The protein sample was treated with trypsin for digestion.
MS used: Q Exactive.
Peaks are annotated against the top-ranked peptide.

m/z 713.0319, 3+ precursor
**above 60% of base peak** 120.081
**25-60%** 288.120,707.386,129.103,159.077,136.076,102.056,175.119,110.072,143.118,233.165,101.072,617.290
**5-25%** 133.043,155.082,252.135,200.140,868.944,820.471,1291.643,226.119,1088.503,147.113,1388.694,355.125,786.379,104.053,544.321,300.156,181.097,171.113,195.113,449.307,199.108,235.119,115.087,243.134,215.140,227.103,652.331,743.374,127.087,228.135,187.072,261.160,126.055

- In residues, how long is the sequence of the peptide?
  19 residues in total.

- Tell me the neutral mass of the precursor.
  2136.074 Da; that is (m/z − 1.00728) times 3.

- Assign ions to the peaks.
  b_3 288.120; y_5 707.386; b_2 159.077; imm Y 136.076; imm E 102.056; y_1 175.119; imm Q 101.072; int PPG 252.135; y_15++ 868.944; y_6 820.471; y_10 1291.643; y_11 1388.694; imm M 104.053; y_4 544.321; int GEL 300.156; b_7 652.331; y_12++ 743.374

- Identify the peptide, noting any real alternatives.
  1) TGELPPGPPPENMIYQQLR (confidence 0.99)

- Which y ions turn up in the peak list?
  y1, y4, y5, y6, y10, y11, y12 and y15.

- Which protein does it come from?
  Prostaglandin reductase 1 (PTGR1, A0A9L0S2F1), residues 248 to 266.